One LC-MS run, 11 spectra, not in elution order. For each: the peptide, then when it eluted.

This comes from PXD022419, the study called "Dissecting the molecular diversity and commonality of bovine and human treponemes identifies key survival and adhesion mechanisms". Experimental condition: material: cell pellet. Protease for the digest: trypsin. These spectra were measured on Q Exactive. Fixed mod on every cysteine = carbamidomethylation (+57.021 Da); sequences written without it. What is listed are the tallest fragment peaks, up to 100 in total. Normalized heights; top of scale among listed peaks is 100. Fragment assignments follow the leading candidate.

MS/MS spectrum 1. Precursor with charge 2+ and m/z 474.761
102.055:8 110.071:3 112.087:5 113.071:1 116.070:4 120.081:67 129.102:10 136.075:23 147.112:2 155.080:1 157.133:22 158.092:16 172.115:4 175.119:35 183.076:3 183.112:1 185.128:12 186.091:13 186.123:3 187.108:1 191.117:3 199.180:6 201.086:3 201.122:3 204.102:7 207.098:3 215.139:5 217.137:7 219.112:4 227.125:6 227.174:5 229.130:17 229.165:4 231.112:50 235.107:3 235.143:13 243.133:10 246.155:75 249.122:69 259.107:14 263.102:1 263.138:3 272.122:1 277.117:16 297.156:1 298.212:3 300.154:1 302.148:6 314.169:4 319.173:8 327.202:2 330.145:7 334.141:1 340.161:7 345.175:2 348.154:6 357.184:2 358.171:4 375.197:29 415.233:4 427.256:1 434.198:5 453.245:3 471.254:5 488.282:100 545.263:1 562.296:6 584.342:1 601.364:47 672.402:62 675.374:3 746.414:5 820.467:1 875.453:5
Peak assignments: 175.119 = y_1 +R, 246.155 = y_2 +A, 375.197 = y_3 +E, 488.282 = y_4 +L, 601.364 = y_5 +I, 672.402 = y_6 +A, 277.117 = b_2 +EF, 348.154 = b_3 +A, 158.092 = y_1-NH3, 229.130 = y_2-NH3, 357.184 = y_3-H2O, 358.171 = y_3-NH3, 471.254 = y_4-NH3, 584.342 = y_5-NH3, 259.107 = b_2-H2O, 330.145 = b_3-H2O, 102.055 = a_1, 249.122 = a_2, 157.133 = int(AI-CO), 183.076 = int(EA-H2O), 185.128 = int(AI), 191.117 = int(FA-CO), 199.180 = int(IL-CO), 201.086 = int(EA), 215.139 = int(LE-CO), 219.112 = int(FA), 227.174 = int(IL), 243.133 = int(LE), 298.212 = int(AIL), 314.169 = int(LEA), 427.256 = int(AILE), 112.087 = imm. R-NH3, 120.081 = imm. F
Proposed peptides: {"EFAILEAR": "very high, 99%"}
RT: 54.0 min

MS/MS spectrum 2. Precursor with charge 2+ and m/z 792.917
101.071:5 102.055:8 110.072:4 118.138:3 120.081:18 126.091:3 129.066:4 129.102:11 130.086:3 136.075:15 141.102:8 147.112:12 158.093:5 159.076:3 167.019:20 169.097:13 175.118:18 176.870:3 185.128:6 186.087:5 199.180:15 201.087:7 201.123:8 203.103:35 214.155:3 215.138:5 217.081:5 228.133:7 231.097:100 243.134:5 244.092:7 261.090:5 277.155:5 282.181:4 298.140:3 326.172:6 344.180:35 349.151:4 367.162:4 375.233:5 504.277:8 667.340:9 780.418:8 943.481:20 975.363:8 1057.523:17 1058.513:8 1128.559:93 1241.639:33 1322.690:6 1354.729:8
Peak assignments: 175.118 = y_1 +R, 375.233 = y_3 +SI, 504.277 = y_4 +E, 667.340 = y_5 +Y, 780.418 = y_6 +L, 943.481 = y_7 +Y, 1057.523 = y_8 +N, 1128.559 = y_9 +A, 1241.639 = y_10 +I, 1354.729 = y_11 +L, 231.097 = b_2 +TE, 344.180 = b_3 +L, 158.093 = y_1-NH3, 326.172 = b_3-H2O, 203.103 = a_2, 185.128 = int(IA), 186.087 = int(AN), 201.123 = int(SI), 215.138 = int(EL-CO), 217.081 = int(ES), 243.134 = int(EL), 277.155 = int(YL), 349.151 = int(ANY), 102.055 = imm. E, 136.075 = imm. Y
Proposed peptides: {"TELIANYLYESIR": "very high, 99%"}
RT: 69.6 min

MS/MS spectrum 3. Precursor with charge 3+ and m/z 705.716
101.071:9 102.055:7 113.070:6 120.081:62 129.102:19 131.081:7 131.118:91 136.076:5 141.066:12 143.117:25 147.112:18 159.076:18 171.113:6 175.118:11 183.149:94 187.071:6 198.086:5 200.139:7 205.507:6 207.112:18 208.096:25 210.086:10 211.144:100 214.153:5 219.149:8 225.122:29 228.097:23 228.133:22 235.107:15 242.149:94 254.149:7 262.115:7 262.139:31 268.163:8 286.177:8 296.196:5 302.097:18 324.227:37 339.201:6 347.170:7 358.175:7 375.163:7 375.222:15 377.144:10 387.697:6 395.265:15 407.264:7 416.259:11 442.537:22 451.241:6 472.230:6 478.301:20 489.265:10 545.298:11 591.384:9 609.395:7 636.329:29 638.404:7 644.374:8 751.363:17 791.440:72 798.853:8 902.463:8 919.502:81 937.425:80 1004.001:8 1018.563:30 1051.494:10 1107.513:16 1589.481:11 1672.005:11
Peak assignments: 147.112 = y_1 +K, 262.139 = y_2 +D, 375.222 = y_3 +L, 489.265 = y_4 +N, 636.329 = y_5 +F, 751.363 = y_6 +D, 937.425 = y_8 +GE, 242.149 = b_2 +LQ, 339.201 = b_3 +P, 129.102 = y_1-H2O, 225.122 = b_2-NH3, 214.153 = a_2, 228.133 = int(GIG), 268.163 = int(IAT-H2O), 286.177 = int(IAT), 302.097 = int(GED), 324.227 = int(PII), 377.144 = int(DFN), 395.265 = int(PIIA), 609.395 = int(PIIATL), 101.071 = imm. Q, 102.055 = imm. E, 120.081 = imm. F
Proposed peptides: {"LQPIIATLGTGIGEDFNLDK": "very high, 99%"}
Probable second peptide in the scan: ASSFVQFVEGLAR, charge 2, m/z 705.87; its peaks: 159.076 = b_2, 175.118 = y_1, 416.259 = y_4, 644.374 = y_6, 791.440 = y_7, 919.502 = y_8, 1018.563 = y_9
RT: 77.5 min

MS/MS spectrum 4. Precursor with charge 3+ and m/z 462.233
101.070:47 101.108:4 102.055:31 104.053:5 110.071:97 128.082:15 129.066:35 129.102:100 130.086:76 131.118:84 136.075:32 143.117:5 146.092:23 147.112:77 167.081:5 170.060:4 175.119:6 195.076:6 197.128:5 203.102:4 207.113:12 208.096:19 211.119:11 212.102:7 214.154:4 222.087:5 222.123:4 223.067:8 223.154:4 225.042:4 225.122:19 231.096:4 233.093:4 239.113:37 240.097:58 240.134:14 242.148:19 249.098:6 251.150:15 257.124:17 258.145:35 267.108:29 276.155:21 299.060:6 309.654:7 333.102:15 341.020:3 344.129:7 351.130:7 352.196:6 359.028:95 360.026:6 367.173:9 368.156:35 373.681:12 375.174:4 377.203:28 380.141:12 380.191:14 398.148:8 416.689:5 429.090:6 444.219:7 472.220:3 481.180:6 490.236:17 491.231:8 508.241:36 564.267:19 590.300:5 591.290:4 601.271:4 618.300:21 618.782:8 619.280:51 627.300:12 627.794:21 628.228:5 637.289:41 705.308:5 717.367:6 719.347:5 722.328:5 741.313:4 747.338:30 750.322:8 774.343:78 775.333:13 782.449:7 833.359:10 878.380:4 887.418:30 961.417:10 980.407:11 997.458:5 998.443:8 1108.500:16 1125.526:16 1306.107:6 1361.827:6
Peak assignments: 147.112 = y_1 +K, 276.155 = y_2 +E, 377.203 = y_3 +T, 508.241 = y_4 +M, 637.289 = y_5 +E, 774.343 = y_6 +H, 887.418 = y_7 +L, 444.219 = y_7++, 242.148 = b_2 +LQ, 129.102 = y_1-H2O, 130.086 = y_1-NH3, 258.145 = y_2-H2O, 490.236 = y_4-H2O, 619.280 = y_5-H2O, 997.458 = y_8-H2O, 998.443 = y_8-NH3, 1125.526 = y_9-H2O, 627.300 = y_10-H2O++, 627.794 = y_10-NH3++, 225.122 = b_2-NH3, 352.196 = b_3-H2O, 214.154 = a_2, 380.141 = int(HEM-H2O), 380.191 = int(LHE), 398.148 = int(HEM), 101.070 = imm. Q, 101.108 = imm. K, 102.055 = imm. E, 104.053 = imm. M, 110.071 = imm. H
Proposed peptides: {"LQQQLHEMTEK": "very high, 99%"}
RT: 28.5 min

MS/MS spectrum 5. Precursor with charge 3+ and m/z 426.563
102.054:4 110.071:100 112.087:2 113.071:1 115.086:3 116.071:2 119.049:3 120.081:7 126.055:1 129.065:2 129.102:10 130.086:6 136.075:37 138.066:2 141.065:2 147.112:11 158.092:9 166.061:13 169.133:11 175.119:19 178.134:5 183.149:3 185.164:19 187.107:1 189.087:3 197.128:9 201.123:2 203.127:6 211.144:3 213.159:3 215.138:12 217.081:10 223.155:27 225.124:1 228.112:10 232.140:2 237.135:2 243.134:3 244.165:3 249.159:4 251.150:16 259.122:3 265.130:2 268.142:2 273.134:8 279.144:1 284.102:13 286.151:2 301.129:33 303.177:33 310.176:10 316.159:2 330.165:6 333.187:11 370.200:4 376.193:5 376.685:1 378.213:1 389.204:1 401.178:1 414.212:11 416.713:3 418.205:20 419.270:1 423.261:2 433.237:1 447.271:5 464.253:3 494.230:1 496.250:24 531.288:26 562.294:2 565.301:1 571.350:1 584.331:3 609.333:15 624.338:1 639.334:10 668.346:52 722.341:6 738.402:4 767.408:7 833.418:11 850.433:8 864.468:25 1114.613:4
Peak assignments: 175.119 = y_1 +R, 303.177 = y_3 +GA, 418.205 = y_4 +D, 531.288 = y_5 +L, 668.346 = y_6 +H, 767.408 = y_7 +V, 864.468 = y_8 +P, 1114.613 = y_10 +HI, 301.129 = b_2 +YH, 414.212 = b_3 +I, 158.092 = y_1-NH3, 286.151 = y_3-NH3, 401.178 = y_4-NH3, 273.134 = a_2, 129.065 = int(GA), 169.133 = int(PV-CO), 183.149 = int(IP-CO), 197.128 = int(PV), 211.144 = int(IP), 223.155 = int(HI-CO), 237.135 = int(VH), 251.150 = int(HI), 447.271 = int(HIPV), 562.294 = int(PVHLD), 110.071 = imm. H, 112.087 = imm. R-NH3, 136.075 = imm. Y
Proposed peptides: {"YHIPVHLDGAR": "very high, 99%"}
RT: 37.8 min

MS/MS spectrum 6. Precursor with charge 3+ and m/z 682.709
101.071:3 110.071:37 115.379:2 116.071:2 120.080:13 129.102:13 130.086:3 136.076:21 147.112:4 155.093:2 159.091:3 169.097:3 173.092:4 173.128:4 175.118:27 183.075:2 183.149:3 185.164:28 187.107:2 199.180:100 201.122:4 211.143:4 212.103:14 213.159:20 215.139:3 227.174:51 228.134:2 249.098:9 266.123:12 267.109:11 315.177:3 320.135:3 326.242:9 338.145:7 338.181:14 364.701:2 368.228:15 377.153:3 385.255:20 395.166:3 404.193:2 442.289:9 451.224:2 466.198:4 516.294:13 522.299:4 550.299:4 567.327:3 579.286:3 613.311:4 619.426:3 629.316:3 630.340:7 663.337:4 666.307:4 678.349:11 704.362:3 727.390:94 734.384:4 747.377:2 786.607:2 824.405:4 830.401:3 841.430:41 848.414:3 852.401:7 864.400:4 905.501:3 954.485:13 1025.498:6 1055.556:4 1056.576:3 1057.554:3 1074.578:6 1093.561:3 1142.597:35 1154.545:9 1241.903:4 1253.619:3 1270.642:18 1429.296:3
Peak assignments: 175.118 = y_1 +R, 385.255 = y_3 +PL, 516.294 = y_4 +M, 630.340 = y_5 +N, 727.390 = y_6 +P, 841.430 = y_7 +N, 1055.556 = y_9 +TI, 1142.597 = y_10 +S, 1270.642 = y_11 +Q, 704.362 = y_12++ +H, 227.174 = b_2 +II, 326.242 = b_3 +V, 368.228 = y_3-NH3, 613.311 = y_5-NH3, 824.405 = y_7-NH3, 1253.619 = y_11-NH3, 1074.578 = b_10-H2O, 199.180 = a_2, 183.149 = int(PL-CO), 185.164 = int(IV-CO), 211.143 = int(PL), 212.103 = int(NP), 213.159 = int(IV), 215.139 = int(TI), 228.134 = int(IN), 249.098 = int(EH-H2O), 266.123 = int(HQ), 267.109 = int(EH), 320.135 = int(AEH-H2O), 338.145 = int(AEH), 377.153 = int(EHQ-H2O), 395.166 = int(EHQ), 101.071 = imm. Q, 110.071 = imm. H
Proposed peptides: {"IIVLAEHQSTINPNMPLR": "high, 85%", "IIVLAEHQSTINPNMPIR": "very low, 15%"}
Leucine and isoleucine cannot be told apart here.
RT: 52.2 min

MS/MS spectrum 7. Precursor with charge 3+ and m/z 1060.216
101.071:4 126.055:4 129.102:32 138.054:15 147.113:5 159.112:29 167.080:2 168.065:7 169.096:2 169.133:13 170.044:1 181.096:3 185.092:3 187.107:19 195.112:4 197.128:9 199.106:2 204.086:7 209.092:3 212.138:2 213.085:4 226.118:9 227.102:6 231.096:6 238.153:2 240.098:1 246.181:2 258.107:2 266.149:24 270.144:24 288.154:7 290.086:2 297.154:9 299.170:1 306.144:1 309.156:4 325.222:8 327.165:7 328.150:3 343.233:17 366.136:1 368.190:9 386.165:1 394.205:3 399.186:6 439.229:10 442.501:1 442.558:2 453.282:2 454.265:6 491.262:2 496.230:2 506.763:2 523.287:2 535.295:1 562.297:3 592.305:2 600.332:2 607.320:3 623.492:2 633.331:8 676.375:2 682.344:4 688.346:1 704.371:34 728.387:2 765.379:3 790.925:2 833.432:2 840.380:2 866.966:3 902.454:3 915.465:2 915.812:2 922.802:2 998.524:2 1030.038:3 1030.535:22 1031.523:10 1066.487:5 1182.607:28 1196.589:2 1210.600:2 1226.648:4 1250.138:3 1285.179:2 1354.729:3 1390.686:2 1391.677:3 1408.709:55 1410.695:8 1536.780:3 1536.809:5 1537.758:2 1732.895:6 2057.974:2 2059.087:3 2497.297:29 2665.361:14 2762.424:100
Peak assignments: 147.113 = y_1 +K, 246.181 = y_2 +V, 343.233 = y_3 +P, 600.332 = y_5 +EQ, 728.387 = y_6 +Q, 998.524 = y_9 +AAQ, 1182.607 = y_11 +PS, 1408.709 = y_13 +PE, 1536.809 = y_14 +K, 1732.895 = y_16 +PV, 866.966 = y_16++, 2059.087 = y_19 +PTQ, 1030.038 = y_19++, 2497.297 = y_24, 2665.361 = y_26 +PA, 2762.424 = y_27 +P, 187.107 = b_2 +SV, 288.154 = b_3 +T, 682.344 = b_7, 129.102 = y_1-H2O, 325.222 = y_3-H2O, 453.282 = y_4-H2O, 454.265 = y_4-NH3, 491.262 = y_9-NH3++, 1390.686 = y_13-H2O, 1391.677 = y_13-NH3, 169.096 = b_2-H2O, 270.144 = b_3-H2O, 399.186 = b_4-H2O, 1031.523 = b_11-H2O, 159.112 = a_2, 167.080 = int(PS-H2O), 169.133 = int(PV-CO), 181.096 = int(PT-H2O), 185.092 = int(PS), 195.112 = int(PP), 197.128 = int(PV), 199.106 = int(PT), 209.092 = int(EP-H2O), 213.085 = int(TE-H2O), 226.118 = int(PQ), 227.102 = int(EP), 231.096 = int(TE), 240.098 = int(QE-H2O), 258.107 = int(QE), 266.149 = int(PPA), 297.154 = int(APQ), 309.156 = int(PTQ-H2O), 327.165 = int(PTQ), 328.150 = int(TEP), 368.190 = int(APQA), 386.165 = int(QQE), 394.205 = int(PAPQ), 439.229 = int(PQAAA), 523.287 = int(PTQPV), 562.297 = int(PPAPQA), 101.071 = imm. Q
Proposed peptides: {"SVTEPPAPQAAAPTQPVKPEPSAAQQEQPVK": "very high, 99%"}
RT: 39.5 min

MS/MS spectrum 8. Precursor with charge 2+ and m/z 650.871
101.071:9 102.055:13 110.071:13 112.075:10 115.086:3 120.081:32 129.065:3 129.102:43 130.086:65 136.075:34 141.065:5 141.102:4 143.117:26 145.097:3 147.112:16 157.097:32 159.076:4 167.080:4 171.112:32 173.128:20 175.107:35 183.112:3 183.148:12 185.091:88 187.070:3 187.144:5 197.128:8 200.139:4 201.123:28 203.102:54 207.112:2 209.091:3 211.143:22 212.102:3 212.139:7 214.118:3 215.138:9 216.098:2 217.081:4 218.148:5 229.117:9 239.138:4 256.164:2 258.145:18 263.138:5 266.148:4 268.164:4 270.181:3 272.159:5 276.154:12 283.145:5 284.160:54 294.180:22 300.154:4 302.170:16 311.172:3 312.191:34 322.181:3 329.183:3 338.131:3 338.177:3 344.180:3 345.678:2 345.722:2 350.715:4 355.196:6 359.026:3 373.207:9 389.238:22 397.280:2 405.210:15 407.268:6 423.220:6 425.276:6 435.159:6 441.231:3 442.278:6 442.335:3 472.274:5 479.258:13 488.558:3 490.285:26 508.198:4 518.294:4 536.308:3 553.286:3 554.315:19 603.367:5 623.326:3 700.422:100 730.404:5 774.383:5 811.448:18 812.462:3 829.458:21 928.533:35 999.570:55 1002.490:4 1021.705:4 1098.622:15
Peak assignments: 147.112 = y_1 +K, 276.154 = y_2 +E, 389.238 = y_3 +L, 490.285 = y_4 +T, 603.367 = y_5 +L, 700.422 = y_6 +P, 350.715 = y_6++, 829.458 = y_7 +E, 928.533 = y_8 +V, 999.570 = y_9 +A, 203.102 = b_2 +TT, 302.170 = b_3 +V, 373.207 = b_4 +A, 472.274 = b_5 +V, 811.448 = b_8 +EPL, 129.102 = y_1-H2O, 130.086 = y_1-NH3, 258.145 = y_2-H2O, 185.091 = b_2-H2O, 284.160 = b_3-H2O, 355.196 = b_4-H2O, 175.107 = a_2, 143.117 = int(VA-CO), 171.112 = int(VA), 173.128 = int(TV-CO), 183.112 = int(TV-H2O), 183.148 = int(PL-CO), 187.144 = int(LT-CO), 197.128 = int(LT-H2O), 201.123 = int(TV), 211.143 = int(PL), 215.138 = int(LT), 229.117 = int(VE), 270.181 = int(VAV), 272.159 = int(TVA), 294.180 = int(PLT-H2O), 300.154 = int(AVE), 312.191 = int(PLT), 344.180 = int(TLE), 425.276 = int(PLTL), 441.231 = int(EPLT), 554.315 = int(PLTLE), 102.055 = imm. E
Proposed peptides: {"TTVAVEPLTLEK": "very high, 99%"}
RT: 50.6 min

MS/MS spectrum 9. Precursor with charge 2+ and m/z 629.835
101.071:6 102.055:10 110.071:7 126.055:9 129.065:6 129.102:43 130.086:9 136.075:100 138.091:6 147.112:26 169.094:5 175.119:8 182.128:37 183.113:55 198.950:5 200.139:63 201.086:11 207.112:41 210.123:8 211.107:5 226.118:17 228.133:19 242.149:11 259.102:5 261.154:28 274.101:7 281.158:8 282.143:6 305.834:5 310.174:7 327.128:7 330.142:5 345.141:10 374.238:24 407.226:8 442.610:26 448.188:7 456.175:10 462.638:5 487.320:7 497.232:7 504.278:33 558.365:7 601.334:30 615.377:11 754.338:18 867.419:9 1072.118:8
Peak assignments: 147.112 = y_1 +K, 261.154 = y_2 +N, 374.238 = y_3 +L, 487.320 = y_4 +I, 615.377 = y_6 +GA, 228.133 = b_2 +QV, 129.102 = y_1-H2O, 130.086 = y_1-NH3, 407.226 = y_8-H2O++, 210.123 = b_2-H2O, 211.107 = b_2-NH3, 281.158 = b_3-H2O, 282.143 = b_3-NH3, 497.232 = b_5-H2O, 754.338 = b_8-H2O, 867.419 = b_9-H2O, 101.071 = a_1, 200.139 = a_2, 242.149 = int(GAI), 274.101 = int(SEG), 345.141 = int(SEGA), 102.055 = imm. E
Proposed peptides: {"QVAESEGAILNK": "very high, 99%"}
RT: 35.7 min

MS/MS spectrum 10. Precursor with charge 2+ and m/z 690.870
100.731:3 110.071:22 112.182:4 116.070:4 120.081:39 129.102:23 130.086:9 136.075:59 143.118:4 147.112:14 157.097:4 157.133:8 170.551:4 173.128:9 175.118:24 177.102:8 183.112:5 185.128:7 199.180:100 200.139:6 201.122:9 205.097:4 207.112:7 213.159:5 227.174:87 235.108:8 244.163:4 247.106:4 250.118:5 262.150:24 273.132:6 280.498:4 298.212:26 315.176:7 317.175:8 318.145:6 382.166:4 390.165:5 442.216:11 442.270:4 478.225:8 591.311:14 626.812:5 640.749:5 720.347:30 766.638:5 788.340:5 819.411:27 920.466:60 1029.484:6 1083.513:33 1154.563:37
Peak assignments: 175.118 = y_1 +R, 262.150 = y_2 +S, 478.225 = y_4 +SE, 591.311 = y_5 +L, 720.347 = y_6 +E, 819.411 = y_7 +V, 920.466 = y_8 +T, 1083.513 = y_9 +Y, 1154.563 = y_10 +A, 227.174 = b_2 +LL, 298.212 = b_3 +A, 199.180 = a_2, 157.133 = int(LA-CO), 173.128 = int(TV-CO), 183.112 = int(TV-H2O), 185.128 = int(LA), 201.122 = int(TV), 207.112 = int(AY-CO), 235.108 = int(AY), 136.075 = imm. Y
Proposed peptides: {"LLAYTVELSESR": "very high, 99%"}
RT: 54.6 min

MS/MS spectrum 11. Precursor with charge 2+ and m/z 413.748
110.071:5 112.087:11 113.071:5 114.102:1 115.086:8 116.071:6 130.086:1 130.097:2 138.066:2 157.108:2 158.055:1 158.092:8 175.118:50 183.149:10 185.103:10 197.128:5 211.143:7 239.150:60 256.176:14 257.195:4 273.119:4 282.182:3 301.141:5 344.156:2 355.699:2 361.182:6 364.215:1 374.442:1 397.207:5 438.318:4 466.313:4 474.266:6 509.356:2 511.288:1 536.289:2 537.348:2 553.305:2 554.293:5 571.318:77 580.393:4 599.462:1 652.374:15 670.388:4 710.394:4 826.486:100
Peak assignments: 175.118 = y_1 +R, 361.182 = y_3 +AD, 474.266 = y_4 +L, 571.318 = y_5 +P, 364.215 = y_6++ +R, 256.176 = b_2 +VR, 466.313 = b_4 +PL, 537.348 = b_5 +A, 652.374 = b_6 +D, 157.108 = y_1-H2O, 158.092 = y_1-NH3, 273.119 = y_2-NH3, 344.156 = y_3-NH3, 553.305 = y_5-H2O, 554.293 = y_5-NH3, 710.394 = y_6-NH3, 355.699 = y_6-NH3++, 239.150 = b_2-NH3, 438.318 = a_4, 509.356 = a_5, 826.486 = parent, 183.149 = int(PL-CO), 211.143 = int(PL), 282.182 = int(PLA), 397.207 = int(PLAD), 112.087 = imm. R-NH3
Proposed peptides: {"VRPLADR": "very high, 99%"}
RT: 19.9 min